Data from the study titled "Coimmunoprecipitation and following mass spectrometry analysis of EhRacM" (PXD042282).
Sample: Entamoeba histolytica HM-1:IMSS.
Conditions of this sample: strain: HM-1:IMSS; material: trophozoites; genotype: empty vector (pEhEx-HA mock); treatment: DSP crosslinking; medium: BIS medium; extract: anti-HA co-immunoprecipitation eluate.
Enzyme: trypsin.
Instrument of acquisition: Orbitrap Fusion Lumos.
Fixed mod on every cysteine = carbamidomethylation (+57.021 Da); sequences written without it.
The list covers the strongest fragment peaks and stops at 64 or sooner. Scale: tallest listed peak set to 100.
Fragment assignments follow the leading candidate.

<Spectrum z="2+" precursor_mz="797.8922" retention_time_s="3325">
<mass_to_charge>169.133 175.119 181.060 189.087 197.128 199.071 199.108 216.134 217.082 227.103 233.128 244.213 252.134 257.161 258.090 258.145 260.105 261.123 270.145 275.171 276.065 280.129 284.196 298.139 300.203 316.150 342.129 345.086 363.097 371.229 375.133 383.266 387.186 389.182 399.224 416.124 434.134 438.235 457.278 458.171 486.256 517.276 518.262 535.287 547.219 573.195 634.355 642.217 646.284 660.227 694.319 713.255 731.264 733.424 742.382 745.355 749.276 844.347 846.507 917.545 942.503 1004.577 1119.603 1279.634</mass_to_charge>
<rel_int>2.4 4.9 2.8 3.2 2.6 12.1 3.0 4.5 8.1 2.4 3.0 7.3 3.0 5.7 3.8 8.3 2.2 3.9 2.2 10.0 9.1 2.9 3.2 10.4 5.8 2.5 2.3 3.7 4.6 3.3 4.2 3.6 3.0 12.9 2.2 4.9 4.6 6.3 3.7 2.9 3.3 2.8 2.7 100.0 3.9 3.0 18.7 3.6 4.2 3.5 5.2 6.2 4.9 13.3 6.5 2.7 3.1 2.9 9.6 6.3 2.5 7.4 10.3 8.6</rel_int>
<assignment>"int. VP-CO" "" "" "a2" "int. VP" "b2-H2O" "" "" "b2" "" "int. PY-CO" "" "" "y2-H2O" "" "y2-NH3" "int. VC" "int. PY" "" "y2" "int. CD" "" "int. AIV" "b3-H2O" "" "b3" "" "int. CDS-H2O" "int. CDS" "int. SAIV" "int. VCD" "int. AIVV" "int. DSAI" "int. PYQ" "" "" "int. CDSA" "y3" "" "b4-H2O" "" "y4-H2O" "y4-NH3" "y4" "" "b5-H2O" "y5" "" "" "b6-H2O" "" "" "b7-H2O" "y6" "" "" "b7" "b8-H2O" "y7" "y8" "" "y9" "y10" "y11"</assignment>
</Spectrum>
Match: ESVCDSAIVVPYQK
Confidence in the match: 99%
Mods: only the fixed ones
Chemical formula: C69H111N17O24S
Theoretical neutral mass: 1593.7709 Da
Bond coverage: 11 of 13
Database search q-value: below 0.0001
From protein: Uncharacterized protein (EHI_059830, C4M342)
Location: 694-707